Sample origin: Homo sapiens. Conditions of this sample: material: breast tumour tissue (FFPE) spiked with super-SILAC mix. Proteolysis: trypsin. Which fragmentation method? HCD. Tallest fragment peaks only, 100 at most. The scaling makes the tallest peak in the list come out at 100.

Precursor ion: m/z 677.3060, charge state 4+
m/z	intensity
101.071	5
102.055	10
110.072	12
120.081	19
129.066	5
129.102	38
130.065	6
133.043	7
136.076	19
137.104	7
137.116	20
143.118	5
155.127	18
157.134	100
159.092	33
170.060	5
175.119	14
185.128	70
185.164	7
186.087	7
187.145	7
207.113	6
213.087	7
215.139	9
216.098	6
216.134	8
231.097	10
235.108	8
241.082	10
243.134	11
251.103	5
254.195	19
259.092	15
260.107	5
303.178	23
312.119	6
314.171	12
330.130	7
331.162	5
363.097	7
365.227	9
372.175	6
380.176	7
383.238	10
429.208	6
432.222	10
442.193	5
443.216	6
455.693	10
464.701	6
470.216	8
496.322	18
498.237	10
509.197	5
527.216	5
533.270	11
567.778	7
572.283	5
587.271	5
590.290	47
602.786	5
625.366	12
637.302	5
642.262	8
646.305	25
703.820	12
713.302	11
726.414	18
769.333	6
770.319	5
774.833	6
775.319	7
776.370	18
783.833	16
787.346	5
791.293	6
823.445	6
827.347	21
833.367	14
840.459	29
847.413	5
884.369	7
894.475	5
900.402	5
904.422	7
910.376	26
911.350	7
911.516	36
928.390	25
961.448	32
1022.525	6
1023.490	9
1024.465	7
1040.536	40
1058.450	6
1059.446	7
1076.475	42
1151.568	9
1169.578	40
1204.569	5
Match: FNAHGDANTIVC[+57.0215]N[+0.9840]SKDGGAWGTEQR
ID confidence: 99%
Mods: carbamidomethylation on C12 and deamidation on N13 | Elemental formula: C112H168N36O41S | Theoretical neutral mass: 2705.1888 Da | Error: +2.2 ppm | Matched intensity: 40% | Cleavages seen: 20 of 24 | Source protein: Galectin-1 (LGALS1, P09382) | Organism: Homo sapiens | Neutral mass: 2705.195 Da | Order not fixed by the main ion series: F1-H4, G5-D6
Explained peaks: 175.12 (y1); 303.18 (y2); 432.22 (y3); 533.27 (y4); 590.29 (y5); 776.37 (y6); 847.41 (y7); 904.42 (y8); 961.45 (y9); 1076.48 (y10); 1204.57 (y11); 602.79 (y11(2+)); 646.31 (y12(2+)); 703.82 (y13(2+)); 783.83 (y14(2+)); 833.37 (y15(2+)); 470.22 (b4); 642.26 (b6); 713.30 (b7); 827.35 (b8); 928.39 (b9); 464.70 (b9(2+)); 572.28 (y5-H2O); 380.18 (y6-NH3(2+)); 1059.45 (y10-NH3); 637.30 (y12-H2O(2+)); 774.83 (y14-H2O(2+)); 775.32 (y14-NH3(2+)); 910.38 (b9-H2O); 455.69 (b9-H2O(2+)); 900.40 (a9); 186.09 (internal-GGA); 331.16 (internal-N[+0.9840]SK); 363.10 (internal-C[+57.0215]N[+0.9840]S); 101.07 (imm. Q); 102.06 (imm. E); 110.07 (imm. H); 120.08 (imm. F); 133.04 (imm. C(cam)); 159.09 (imm. W)